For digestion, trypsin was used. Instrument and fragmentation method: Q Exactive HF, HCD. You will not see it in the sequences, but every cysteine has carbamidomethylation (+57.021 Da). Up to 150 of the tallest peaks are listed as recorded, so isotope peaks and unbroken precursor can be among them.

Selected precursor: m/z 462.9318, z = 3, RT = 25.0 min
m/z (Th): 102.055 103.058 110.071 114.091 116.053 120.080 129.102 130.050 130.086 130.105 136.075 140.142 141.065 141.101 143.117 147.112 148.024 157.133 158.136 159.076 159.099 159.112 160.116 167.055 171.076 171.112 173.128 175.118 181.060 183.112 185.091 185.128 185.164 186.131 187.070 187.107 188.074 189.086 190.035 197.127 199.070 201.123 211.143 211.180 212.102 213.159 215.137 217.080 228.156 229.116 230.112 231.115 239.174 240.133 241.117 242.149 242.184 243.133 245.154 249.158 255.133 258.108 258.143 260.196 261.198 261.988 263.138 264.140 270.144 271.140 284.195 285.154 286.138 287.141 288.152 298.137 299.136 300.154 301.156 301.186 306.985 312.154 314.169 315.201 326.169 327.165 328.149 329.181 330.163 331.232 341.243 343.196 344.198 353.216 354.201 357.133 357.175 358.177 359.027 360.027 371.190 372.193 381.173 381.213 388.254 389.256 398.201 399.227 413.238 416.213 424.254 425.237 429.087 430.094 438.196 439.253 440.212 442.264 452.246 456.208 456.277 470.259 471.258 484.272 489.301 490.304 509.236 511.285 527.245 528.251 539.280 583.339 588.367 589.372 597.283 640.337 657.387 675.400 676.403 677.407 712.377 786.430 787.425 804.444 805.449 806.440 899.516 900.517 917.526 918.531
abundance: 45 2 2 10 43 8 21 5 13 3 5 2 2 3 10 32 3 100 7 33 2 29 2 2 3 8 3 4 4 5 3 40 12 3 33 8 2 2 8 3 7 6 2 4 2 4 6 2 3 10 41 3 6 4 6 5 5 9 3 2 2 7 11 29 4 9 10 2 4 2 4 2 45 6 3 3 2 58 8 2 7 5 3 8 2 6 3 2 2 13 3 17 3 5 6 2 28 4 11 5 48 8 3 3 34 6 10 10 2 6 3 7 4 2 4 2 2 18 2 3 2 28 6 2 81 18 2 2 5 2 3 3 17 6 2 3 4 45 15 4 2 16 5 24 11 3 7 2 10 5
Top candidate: ALDAVIESVTGALK - firm
Modifications: none
Intensity explained: 77%
Bonds covered: 13 of 13
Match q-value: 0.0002
Fragment matches: y1+ at 147.112, y2+ at 260.196, y3+ at 331.232, y4+ at 388.254, y5+ at 489.301, y5++ at 245.154, y6+ at 588.367, y7+ at 675.400, y8+ at 804.444, y9+ at 917.526, y13+++ at 439.253, b2+ at 185.128, b3+ at 300.154, b4+ at 371.190, b5+ at 470.259, b6+ at 583.339, y1-H2O+ at 129.102, y1-NH3+ at 130.086, y2-H2O+ at 242.184, y7-H2O+ at 657.387, y8-H2O+ at 786.430, y9-H2O+ at 899.516, b5-H2O+ at 452.246, a2+ at 157.133, a4+ at 343.196, a5+ at 442.264, internal TG-H2O at 141.065, internal AV-CO at 143.117, internal TG at 159.076, internal SV-CO at 159.112, internal AV at 171.112, internal VT-CO at 173.128, internal VT-H2O at 183.112, internal VI-CO at 185.164, internal DA at 187.070, internal SV at 187.107, internal ES-CO at 189.086, internal ES-H2O at 199.070, internal VT at 201.123, internal TGA-H2O at 212.102, internal VI at 213.159, internal IE-CO at 215.137, internal ES at 217.080, internal LD at 229.116, internal TGA at 230.112, internal VTG-H2O at 240.133, internal GAL at 242.149, internal IE at 243.133, internal VTG at 258.143, internal SVT-H2O at 270.144, internal AVI at 284.195, internal DAV at 286.138, internal SVT at 288.152, internal IES-H2O at 312.154, internal VTGA at 329.181, internal IES at 330.163, internal AVIE at 413.238, imm(E) at 102.055, imm(E) iso1 at 103.058, y1-H2O+ iso1 at 130.105, a2+ iso1 at 158.136, internal SV-CO iso1 at 160.116, b2+ iso1 at 186.131, internal DA iso1 at 188.074, internal TGA iso1 at 231.115, y2+ iso1 at 261.198, internal DAV iso1 at 287.141, b3+ iso1 at 301.156, a4+ iso1 at 344.198, b4+ iso1 at 372.193, y4+ iso1 at 389.256, b5+ iso1 at 471.258, y5+ iso1 at 490.304, y6+ iso1 at 589.372, y7+ iso1 at 676.403, y7+ iso2 at 677.407, y8+ iso1 at 805.449, y9-H2O+ iso1 at 900.517, y9+ iso1 at 918.531